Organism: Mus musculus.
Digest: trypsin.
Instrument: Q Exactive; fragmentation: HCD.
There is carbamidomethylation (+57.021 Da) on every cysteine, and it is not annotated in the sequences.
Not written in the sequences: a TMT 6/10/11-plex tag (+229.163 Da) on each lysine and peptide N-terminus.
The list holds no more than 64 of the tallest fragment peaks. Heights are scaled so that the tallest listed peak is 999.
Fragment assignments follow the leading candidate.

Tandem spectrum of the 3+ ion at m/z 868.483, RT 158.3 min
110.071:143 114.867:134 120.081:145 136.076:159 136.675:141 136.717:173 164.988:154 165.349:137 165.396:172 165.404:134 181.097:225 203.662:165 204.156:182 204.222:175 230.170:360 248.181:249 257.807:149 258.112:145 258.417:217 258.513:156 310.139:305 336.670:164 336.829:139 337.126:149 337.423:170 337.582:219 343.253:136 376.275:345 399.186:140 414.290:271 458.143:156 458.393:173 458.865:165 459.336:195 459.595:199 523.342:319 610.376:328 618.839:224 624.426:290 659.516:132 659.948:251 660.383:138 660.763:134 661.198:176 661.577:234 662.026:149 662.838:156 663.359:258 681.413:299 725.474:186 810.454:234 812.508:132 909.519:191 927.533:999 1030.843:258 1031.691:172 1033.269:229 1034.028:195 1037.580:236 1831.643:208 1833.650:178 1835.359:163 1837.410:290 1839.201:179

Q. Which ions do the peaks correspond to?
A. 376.275 is y(1) | 523.342 is y(2) | 610.376 is y(3) | 681.413 is y(4) | 810.454 is y(5) | 909.519 is y(6) | 1037.580 is y(8) | 343.253 is b(1) | 414.290 is b(2) | 624.426 is b(4) | 725.474 is b(5) | 812.508 is b(6) | 927.533 is b(7) | 399.186 is int(PTEA) | 120.081 is Imm-F | 230.170 is intact tag

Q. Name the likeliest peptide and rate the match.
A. LAPITSDPTEAAAVGAVEASFK
How sure: almost certain

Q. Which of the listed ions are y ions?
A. y1, y2, y3, y4, y5, y6 and y8.

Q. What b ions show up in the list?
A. b1, b2, b4, b5, b6 and b7.